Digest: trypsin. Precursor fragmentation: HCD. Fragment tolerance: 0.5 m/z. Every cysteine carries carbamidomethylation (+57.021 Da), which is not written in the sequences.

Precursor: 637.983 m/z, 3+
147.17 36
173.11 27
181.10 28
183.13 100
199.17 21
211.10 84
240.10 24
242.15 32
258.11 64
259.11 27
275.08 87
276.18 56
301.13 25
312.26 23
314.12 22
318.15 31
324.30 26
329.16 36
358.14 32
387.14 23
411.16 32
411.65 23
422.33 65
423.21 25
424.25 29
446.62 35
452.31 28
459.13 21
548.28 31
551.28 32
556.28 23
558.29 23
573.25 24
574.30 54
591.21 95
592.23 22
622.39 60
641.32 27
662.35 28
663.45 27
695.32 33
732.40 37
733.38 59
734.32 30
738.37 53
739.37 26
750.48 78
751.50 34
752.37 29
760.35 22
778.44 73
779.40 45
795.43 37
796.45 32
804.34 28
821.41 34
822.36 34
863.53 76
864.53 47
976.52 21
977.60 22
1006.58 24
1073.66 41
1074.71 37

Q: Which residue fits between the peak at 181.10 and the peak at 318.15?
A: The gap is 137.05, which matches histidine (H), residue mass 137.06.

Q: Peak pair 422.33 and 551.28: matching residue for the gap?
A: The difference is 128.95, which corresponds to glutamate (E), residue mass 129.04.

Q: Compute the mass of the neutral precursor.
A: The expression (m/z − 1.00728) × 3 evaluates to 1910.927 Da.

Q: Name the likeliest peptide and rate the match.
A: (+43.01)-HHGSEFTPLLQAEFQK
How sure: 0.85

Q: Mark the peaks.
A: 591.21 = b5; 275.08 = y2; 750.48 = y6; 863.53 = y7; 422.33 = y3; 622.39 = y5; 738.37 = b6; 864.53 = y7 13C; 1073.66 = y9; 147.17 = y1; 751.50 = y6 13C; 821.41 = b7-H2O; 551.28 = y4; 318.15 = b2; 181.10 = b1; 739.37 = b6 13C; 423.21 = y3 13C; 573.25 = b5-H2O; 592.23 = b5 13C; 976.52 = y8

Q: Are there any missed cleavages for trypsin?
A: No site was missed.

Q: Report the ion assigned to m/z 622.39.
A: Ion y5 is the peak at m/z 622.39: the last 5 residues (AEFQK), charge 1+.

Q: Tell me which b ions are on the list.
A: b1, b2, b5 and b6.